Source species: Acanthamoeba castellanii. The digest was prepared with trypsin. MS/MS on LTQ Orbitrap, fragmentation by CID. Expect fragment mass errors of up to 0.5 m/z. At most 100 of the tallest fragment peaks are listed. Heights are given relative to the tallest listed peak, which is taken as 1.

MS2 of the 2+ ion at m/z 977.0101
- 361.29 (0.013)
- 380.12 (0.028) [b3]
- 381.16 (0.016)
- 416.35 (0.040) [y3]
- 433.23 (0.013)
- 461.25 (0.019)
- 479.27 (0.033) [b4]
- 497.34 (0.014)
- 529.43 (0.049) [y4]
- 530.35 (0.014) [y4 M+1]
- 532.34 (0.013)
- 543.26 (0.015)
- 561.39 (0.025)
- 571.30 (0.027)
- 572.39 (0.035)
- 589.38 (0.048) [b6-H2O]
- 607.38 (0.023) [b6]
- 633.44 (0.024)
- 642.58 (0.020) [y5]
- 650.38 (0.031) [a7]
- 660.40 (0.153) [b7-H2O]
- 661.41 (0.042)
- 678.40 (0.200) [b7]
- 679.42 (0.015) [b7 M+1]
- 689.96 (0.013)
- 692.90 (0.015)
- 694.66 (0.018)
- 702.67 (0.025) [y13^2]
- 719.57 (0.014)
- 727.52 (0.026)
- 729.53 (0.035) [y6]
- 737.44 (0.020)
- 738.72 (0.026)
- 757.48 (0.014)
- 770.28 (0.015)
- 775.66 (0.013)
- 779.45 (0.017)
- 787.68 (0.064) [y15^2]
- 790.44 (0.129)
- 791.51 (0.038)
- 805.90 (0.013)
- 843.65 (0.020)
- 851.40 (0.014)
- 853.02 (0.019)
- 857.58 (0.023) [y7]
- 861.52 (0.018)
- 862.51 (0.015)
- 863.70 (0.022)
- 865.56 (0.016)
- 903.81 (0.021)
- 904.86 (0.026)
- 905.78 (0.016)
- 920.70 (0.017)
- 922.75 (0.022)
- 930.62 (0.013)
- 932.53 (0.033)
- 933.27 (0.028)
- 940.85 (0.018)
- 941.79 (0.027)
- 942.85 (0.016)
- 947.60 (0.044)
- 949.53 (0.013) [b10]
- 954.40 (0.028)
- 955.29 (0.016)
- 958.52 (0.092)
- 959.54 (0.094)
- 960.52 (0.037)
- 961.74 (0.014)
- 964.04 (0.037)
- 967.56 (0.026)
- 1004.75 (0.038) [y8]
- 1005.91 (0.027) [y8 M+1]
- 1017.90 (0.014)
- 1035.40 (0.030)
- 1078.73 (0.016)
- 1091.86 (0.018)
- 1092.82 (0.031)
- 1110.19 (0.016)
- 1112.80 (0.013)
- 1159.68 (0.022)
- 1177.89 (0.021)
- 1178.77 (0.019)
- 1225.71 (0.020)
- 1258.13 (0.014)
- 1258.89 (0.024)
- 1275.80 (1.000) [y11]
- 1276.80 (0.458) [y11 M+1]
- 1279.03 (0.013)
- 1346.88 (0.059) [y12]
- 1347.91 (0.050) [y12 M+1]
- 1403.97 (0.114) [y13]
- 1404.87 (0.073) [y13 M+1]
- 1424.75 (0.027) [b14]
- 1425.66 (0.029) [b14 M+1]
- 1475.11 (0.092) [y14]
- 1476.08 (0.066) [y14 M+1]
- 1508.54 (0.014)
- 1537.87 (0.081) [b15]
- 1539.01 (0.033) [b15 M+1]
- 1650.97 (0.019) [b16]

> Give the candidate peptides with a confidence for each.
SYEVAGAPSSFQSLILQR (confidence 99%)

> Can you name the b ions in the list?
b3, b4, b6, b7, b10, b14, b15 and b16.

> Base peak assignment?
The ion at m/z 1275.80 is y11, corresponding to the last 11 residues (PSSFQSLILQR), charge 1+.